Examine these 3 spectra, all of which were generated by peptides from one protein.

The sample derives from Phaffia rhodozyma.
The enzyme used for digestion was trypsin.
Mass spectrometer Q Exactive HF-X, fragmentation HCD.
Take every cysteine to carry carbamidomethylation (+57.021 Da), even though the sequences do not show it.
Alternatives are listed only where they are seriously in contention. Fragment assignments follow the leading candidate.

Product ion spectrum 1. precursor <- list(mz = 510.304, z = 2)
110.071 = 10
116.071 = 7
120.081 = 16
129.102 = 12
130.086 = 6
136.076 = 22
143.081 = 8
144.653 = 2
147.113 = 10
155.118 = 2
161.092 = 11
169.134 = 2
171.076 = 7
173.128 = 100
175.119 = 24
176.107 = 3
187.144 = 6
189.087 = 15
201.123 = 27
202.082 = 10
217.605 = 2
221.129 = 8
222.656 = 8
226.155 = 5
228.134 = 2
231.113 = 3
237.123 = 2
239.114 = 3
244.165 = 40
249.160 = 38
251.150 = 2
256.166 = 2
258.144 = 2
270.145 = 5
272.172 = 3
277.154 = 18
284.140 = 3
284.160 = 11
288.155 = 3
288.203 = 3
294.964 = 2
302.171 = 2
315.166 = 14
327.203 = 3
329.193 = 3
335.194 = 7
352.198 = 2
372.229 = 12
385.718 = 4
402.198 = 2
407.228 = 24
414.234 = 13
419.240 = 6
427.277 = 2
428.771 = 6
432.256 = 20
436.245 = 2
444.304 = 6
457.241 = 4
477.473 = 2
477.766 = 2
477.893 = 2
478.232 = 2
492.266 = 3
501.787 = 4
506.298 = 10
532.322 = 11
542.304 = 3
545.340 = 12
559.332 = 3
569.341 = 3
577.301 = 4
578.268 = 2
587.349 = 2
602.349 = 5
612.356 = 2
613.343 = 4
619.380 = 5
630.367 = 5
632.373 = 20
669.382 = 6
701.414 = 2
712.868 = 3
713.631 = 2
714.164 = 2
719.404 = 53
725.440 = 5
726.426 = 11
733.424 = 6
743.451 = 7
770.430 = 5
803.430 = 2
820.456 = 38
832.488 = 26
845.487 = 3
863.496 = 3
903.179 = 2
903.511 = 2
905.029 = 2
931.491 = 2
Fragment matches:
- y1 +R, 175.119
- y3 +LR, 444.304
- y4 +D, 559.332
- y5 +A, 630.367
- y6 +L, 743.451
- y6++, 372.229
- y7++ +I, 428.771
- b2 +YI, 277.154
- b7, 845.487
- y3-NH3, 427.277
- y4-NH3, 542.304
- y5-H2O, 612.356
- y5-NH3, 613.343
- y6-H2O, 725.440
- y6-NH3, 726.426
- a2, 249.160
- p-NH3++, 501.787
- immonium Y, 136.076
Assignment: YILADLRR
Chance of being right: 98%
Alternatives: none

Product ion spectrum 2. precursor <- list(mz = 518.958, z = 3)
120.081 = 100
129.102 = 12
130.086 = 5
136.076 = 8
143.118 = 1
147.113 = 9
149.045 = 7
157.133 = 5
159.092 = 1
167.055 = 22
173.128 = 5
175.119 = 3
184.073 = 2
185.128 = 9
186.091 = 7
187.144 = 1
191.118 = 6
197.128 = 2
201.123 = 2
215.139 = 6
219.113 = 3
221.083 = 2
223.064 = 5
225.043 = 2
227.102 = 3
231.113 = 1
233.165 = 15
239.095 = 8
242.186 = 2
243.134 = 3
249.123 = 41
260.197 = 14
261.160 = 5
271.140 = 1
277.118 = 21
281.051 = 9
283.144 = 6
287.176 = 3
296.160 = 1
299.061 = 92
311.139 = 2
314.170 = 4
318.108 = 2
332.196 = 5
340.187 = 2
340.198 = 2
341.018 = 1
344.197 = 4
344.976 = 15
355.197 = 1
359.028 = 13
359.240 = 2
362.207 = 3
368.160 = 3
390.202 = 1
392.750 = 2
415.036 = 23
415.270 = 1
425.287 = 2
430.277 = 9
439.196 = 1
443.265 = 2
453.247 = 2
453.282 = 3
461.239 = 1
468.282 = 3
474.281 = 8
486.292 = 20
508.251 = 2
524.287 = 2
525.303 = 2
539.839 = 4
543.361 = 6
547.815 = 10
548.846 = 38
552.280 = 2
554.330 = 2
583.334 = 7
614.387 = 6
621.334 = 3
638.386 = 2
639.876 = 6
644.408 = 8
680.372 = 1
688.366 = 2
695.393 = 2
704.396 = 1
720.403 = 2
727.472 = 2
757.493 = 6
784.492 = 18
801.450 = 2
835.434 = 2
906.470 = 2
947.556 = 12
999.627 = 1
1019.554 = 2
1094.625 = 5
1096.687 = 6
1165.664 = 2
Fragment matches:
- y1 +K, 147.113
- y2 +I, 260.197
- y4 +PE, 486.292
- y5 +K, 614.387
- y6 +L, 727.472
- y7 +G, 784.492
- y7++, 392.750
- y8 +Y, 947.556
- y8++, 474.281
- y9 +F, 1094.625
- y9++, 547.815
- y10 +A, 1165.664
- y10++, 583.334
- y11++ +L, 639.876
- y12++ +E, 704.396
- b2 +FE, 277.118
- b3 +L, 390.202
- b4 +A, 461.239
- y1-H2O, 129.102
- y1-NH3, 130.086
- y2-H2O, 242.186
- y4-H2O, 468.282
- y12-H2O++, 695.393
- a2, 249.123
- a3, 362.207
- int LA-CO, 157.133
- int LA, 185.128
- int AF-CO, 191.118
- int EL-CO, 215.139
- int AF, 219.113
- int PE, 227.102
- int EL, 243.134
- int FY-CO, 283.144
- int ELA-H2O, 296.160
- int FY, 311.139
- int ELA, 314.170
- int LAF, 332.196
- int PEI, 340.187
- int KPE, 355.197
- int FYG, 368.160
- int AFYG, 439.196
- immonium F, 120.081
- immonium Y, 136.076
Assignment: FELAFYGLKPEIK
Chance of being right: 99%
Alternatives: none

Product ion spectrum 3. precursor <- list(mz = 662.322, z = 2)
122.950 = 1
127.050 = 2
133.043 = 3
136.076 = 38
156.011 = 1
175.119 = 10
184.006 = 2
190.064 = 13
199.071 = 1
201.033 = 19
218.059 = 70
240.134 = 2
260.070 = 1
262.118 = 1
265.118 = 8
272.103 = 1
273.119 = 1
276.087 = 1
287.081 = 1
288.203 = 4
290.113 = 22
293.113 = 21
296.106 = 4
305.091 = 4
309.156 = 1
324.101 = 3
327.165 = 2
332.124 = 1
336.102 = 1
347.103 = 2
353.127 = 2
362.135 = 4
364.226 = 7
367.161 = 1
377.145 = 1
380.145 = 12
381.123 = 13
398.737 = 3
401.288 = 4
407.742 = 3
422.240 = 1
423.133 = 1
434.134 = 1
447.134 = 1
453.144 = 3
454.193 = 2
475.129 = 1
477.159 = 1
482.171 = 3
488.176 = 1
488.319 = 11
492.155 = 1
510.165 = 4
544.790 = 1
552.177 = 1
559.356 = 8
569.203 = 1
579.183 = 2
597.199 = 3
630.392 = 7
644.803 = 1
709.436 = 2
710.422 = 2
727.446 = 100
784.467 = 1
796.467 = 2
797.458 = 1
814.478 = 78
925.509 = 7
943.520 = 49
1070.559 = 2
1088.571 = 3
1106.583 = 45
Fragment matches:
- y1 +R, 175.119
- y2 +L, 288.203
- y3 +I, 401.288
- y4 +S, 488.319
- y5 +A, 559.356
- y6 +A, 630.392
- y7 +P, 727.446
- y7++, 364.226
- y8 +S, 814.478
- y8++, 407.742
- y9 +E, 943.520
- y10 +Y, 1106.583
- b2 +GC, 218.059
- b3 +Y, 381.123
- b4 +E, 510.165
- b5 +S, 597.199
- y7-H2O, 709.436
- y7-NH3, 710.422
- y8-H2O, 796.467
- y8-NH3, 797.458
- y8-H2O++, 398.737
- y9-H2O, 925.509
- y10-H2O, 1088.571
- y10-H2O++, 544.790
- b4-H2O, 492.155
- b5-H2O, 579.183
- a2, 190.064
- a3, 353.127
- a4, 482.171
- a5, 569.203
- int PAA, 240.134
- int YE-CO, 265.118
- int YE, 293.113
- int CY-CO, 296.106
- int CY, 324.101
- int SPAA, 327.165
- int YES-H2O, 362.135
- int YES, 380.145
- int CYE, 453.144
- immonium C(cam), 133.043
- immonium Y, 136.076
Assignment: GCYESPAASILR
Chance of being right: 99%
Alternatives: none

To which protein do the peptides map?
Argininosuccinate synthase (A0A0F7SMM1).

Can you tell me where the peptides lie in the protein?
YILADLRR (62-69), FELAFYGLKPEIK (131-143), GCYESPAASILR (283-294).

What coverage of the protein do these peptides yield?
Coverage by residue: 33 of 428 (8%).